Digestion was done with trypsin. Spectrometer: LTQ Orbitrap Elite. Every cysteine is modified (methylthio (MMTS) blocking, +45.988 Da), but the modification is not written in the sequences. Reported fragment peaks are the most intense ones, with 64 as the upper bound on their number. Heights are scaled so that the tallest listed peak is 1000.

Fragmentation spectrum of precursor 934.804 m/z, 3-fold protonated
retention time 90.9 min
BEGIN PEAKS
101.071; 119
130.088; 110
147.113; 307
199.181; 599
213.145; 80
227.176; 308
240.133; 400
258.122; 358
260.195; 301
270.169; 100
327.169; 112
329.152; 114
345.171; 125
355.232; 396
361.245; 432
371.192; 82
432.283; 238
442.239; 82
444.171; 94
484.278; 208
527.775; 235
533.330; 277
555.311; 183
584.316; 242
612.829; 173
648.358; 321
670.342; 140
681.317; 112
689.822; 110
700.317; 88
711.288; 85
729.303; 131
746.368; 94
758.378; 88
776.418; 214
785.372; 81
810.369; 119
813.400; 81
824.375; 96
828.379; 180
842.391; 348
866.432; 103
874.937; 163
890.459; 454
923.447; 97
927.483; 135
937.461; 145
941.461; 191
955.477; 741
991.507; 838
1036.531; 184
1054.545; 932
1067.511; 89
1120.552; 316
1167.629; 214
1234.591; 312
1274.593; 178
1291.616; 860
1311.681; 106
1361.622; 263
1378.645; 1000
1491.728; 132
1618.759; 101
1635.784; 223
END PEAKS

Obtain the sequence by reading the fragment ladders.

Since the precursor at m/z 934.804 has charge 3+, its neutral mass is 2801.390 Da.

Starting from water plus a proton (19.018), the y series reads from the C-terminus:
y1 147.113: +128.095 = K
y2 260.195: +113.082 = L/I
y3 361.245: +101.050 = T
y4 432.283: +71.038 = A
y5 533.330: +101.047 = T
y6 648.358: +115.028 = D
y7 776.418: +128.060 = Q
y8 890.459: +114.041 = N
y9 991.507: +101.048 = T
y10 1120.552: +129.045 = E
y11 1234.591: +114.039 = N
y12 1291.616: +57.025 = G
y13 1378.645: +87.029 = S
y14 1491.728: +113.083 = L/I
y16 1635.784: +144.056 = a mass that would fit G + S
Last y -> MH+ (whole peptide): 1166.61 = an open gap

From the N-terminus, the b series, with one proton (1.007) as its origin:
b2 227.176: +226.169 = tentatively L/I + L/I
b3 355.232: +128.056 = Q
b4 484.278: +129.046 = E
b5 555.311: +71.033 = A
b6 670.342: +115.031 = D
b7 785.372: +115.030 = tentatively D
b8 842.391: +57.019 = G
b9 955.477: +113.086 = L/I
b10 1054.545: +99.068 = V
b11 1167.629: +113.084 = L/I
b13 1311.681: +144.052 = a mass that would fit G + S

Result: [226.169]QEAD[115.030]GLVL[144.052]LSGNETNQDTATLK, incomplete where a mass is shown. Any L could be I.

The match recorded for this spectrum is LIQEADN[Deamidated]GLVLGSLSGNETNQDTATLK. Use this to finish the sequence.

LI accounts for the 226.169 gap (calc. 226.168).
N[Deamidated] accounts for the 115.030 gap (calc. 115.027).
GS accounts for the 144.052 gap (calc. 144.053).
Its calculated mass is 2801.393 Da, and the precursor gives 2801.390.

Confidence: 0.99
What each peak is:
101.07,imm(Q)
130.09,y1-NH3
147.11,y1
199.18,a2
227.18,b2
260.20,y2
355.23,b3
361.25,y3
371.19,IQE internal
432.28,y4
444.17,QEAD internal
484.28,b4
533.33,y5
555.31,b5
648.36,y6
670.34,b6
681.32,y13-NH3 2+
689.82,y13 2+
746.37,y14 2+
776.42,y7
785.37,b7
824.38,b8-H2O
842.39,b8
866.43,y17-NH3 2+
874.94,y17 2+
890.46,y8
927.48,a9
937.46,b9-H2O
955.48,b9
991.51,y9
1036.53,b10-H2O
1054.55,b10
1120.55,y10
1167.63,b11
1234.59,y11
1274.59,y12-NH3
1291.62,y12
1311.68,b13
1361.62,y13-NH3
1378.65,y13
1491.73,y14
1618.76,y16-NH3
1635.78,y16